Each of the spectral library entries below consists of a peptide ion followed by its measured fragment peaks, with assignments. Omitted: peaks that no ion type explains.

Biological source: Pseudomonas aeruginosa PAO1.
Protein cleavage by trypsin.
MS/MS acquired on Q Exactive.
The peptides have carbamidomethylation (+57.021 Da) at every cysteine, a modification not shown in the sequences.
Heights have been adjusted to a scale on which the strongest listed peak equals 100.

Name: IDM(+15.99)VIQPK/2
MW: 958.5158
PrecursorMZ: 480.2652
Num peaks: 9
244.165 100 y2
263.069 16 DM(+15.99) internal
354.213 25 y3-H2O
362.139 35 DM(+15.99)V internal
376.156 18 b3
485.309 30 y4
584.372 24 y5
731.422 23 y6
846.439 25 y7
Chance of being right: 0.99